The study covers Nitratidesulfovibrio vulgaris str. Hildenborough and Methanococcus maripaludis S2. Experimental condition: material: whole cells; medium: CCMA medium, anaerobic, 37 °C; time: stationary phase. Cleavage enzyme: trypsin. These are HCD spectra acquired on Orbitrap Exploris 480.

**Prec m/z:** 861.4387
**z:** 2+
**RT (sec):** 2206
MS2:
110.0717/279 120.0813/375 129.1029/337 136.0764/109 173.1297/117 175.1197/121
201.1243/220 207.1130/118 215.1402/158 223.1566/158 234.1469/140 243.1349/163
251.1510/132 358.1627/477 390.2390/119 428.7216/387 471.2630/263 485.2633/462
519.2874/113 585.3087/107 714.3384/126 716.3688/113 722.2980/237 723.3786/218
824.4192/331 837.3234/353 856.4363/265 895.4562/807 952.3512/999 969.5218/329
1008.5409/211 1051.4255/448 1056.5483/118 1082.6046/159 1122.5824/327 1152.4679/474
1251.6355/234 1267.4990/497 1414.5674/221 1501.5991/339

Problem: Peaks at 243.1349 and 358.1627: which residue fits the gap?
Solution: Here the gap is 115.0278, a match for aspartate (D) with its residue mass of 115.0269.

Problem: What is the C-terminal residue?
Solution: Lysine, K.

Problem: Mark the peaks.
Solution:
120.08 imm(F)
129.10 y1-H2O
215.14 a2
234.15 y2
243.13 b2
358.16 b3
390.24 y4
519.29 y5
714.34 b6
723.38 y7
824.42 y8
895.46 y9
1008.54 y10
1056.55 b10
1122.58 y11
1251.64 y12

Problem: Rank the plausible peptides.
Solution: LEDLENIATGFEGVSK
Conf.: confident, 99%

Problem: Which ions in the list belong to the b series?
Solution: b2, b3, b6 and b10.

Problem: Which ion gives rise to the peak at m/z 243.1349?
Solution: m/z 243.1349 = b2; the first 2 residues (LE), charge 1+.

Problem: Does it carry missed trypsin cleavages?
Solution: The peptide contains none.